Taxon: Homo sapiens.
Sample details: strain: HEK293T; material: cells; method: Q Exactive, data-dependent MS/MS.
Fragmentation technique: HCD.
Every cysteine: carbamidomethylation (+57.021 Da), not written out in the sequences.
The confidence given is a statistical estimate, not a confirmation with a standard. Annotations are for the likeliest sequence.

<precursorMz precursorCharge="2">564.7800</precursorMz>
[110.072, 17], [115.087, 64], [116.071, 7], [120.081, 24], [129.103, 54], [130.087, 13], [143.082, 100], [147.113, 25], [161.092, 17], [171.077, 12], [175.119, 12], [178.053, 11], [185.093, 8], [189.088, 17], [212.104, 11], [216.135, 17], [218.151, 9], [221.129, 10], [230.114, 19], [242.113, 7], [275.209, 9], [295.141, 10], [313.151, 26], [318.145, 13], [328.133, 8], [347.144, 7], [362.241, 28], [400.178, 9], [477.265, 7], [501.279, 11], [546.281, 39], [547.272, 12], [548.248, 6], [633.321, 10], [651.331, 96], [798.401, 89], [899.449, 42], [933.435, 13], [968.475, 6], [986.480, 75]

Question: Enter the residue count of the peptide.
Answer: 11 residues.

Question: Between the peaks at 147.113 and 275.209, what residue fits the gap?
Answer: The spacing of 128.096 matches lysine (K), whose residue mass is 128.095.

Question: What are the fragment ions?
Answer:
m/z 143.082: b2
m/z 651.331: y6
m/z 798.401: y7
m/z 986.480: y9
m/z 115.087: a2
m/z 129.103: y1-H2O
m/z 899.449: y8
m/z 362.241: y3
m/z 313.151: b4-H2O
m/z 147.113: y1
m/z 120.081: immonium F
m/z 230.114: b3
m/z 189.088: internal ST
m/z 216.135: internal SK
m/z 161.092: internal ST-CO
m/z 130.087: y1-NH3
m/z 547.272: y5-NH3
m/z 171.077: internal ST-H2O
m/z 212.104: b3-H2O
m/z 633.321: y6-H2O
m/z 275.209: y2
m/z 477.265: y4
m/z 968.475: y9-H2O

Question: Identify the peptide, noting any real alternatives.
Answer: AASTFSSDSKK
Probability correct: 0.99

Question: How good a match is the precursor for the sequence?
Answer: The expected m/z is 564.7802, making the error -0.4 ppm.

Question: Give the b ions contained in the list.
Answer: b2 and b3.

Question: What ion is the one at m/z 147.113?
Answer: At m/z 147.113 the ion is y1, which denotes the last residue (K), charge 1+.